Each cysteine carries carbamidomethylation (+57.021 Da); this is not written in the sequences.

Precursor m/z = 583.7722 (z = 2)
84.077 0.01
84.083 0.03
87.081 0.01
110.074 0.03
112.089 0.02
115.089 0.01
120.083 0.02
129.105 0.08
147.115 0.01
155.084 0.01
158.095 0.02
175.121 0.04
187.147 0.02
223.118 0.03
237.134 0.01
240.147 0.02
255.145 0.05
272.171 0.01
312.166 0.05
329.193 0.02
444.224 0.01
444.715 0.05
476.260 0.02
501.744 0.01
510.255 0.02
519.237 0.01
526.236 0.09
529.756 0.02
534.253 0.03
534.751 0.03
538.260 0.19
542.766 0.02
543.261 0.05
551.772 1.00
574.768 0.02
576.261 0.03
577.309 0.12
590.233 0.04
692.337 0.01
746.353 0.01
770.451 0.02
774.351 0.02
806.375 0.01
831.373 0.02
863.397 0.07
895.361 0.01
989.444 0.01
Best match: M(+15.99)RGNDTFGPR (confidence 99%)
Mods: oxidation on M1 | Chemical formula: C47H75N17O16S | Precursor error: +0.0 ppm | Matched intensity: 69% | Backbone bonds with an ion: 9 of 9 | From protein: A-kinase anchor protein 8-like (AKAP8L, Q9ULX6) | Protein positions: 170-179 | Species: Homo sapiens | Stretches of unproven order: none
Fragment annotation: 120.083 = imm(F), 158.095 = y1-17, 175.121 = y1, 240.147 = b2-64, 255.145 = y2-17, 272.171 = y2, 312.166 = y3-17, 329.193 = y3, 476.260 = y4, 501.744 = y9-17^2, 510.255 = y9^2, 526.236 = b5-64, 551.772 = prec-64^2, 574.768 = prec-18^2, 577.309 = y5, 590.233 = b5, 692.337 = y6, 774.351 = b7-64, 806.375 = y7, 831.373 = b8-64, 863.397 = y8, 895.361 = b8

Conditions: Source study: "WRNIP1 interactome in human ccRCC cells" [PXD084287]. The sample material stems from Homo sapiens. Protease for the digest: trypsin. Recorded with HCD fragmentation (instrument: Q Exactive HF).